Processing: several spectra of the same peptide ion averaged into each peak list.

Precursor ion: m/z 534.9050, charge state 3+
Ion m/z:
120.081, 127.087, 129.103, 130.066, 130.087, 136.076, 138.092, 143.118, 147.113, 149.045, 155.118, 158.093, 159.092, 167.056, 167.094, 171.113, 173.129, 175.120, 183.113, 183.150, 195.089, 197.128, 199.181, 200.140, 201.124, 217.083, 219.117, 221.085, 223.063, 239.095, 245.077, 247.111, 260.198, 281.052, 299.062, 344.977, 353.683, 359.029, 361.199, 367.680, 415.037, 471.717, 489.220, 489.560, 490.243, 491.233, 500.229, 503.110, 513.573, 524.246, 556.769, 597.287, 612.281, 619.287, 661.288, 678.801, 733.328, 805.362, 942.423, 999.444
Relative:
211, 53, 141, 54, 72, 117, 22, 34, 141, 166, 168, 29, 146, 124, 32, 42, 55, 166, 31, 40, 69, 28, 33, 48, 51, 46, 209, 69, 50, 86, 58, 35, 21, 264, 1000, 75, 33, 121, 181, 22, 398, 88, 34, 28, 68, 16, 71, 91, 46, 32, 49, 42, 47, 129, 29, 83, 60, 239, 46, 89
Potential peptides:
#1 M[Oxidation]VDELGHWEEWR	0.99
Molecular formula: C71H99N19O22S
Intensity explained: 30%
Cleavages seen: 9 of 11
Protein: Uncharacterized electron transport protein YkgF (ykgF, P77536)
Residues: 41-52
Organism: Escherichia coli
Order not fixed by the main ion series: M1-V2, D3-E4
Assigned peaks: 158.093 (y1-NH3), 159.092 (imm(W)), 175.120 (y1), 183.113 (b2-CH4SO), 219.117 (a2), 247.111 (b2), 361.199 (y2), 471.717 (y6^2+), 490.243 (y3), 500.229 (y7^2+), 513.573 (precursor-CH4SO^3+), 556.769 (y8^2+), 597.287 (b6-CH4SO), 612.281 (y9-H2O^2+), 619.287 (y4), 661.288 (b6), 678.801 (y10^2+), 805.362 (y5), 942.423 (y6), 999.444 (y7)

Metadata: The specimen is from Escherichia coli. Spectra were acquired by HCD fragmentation.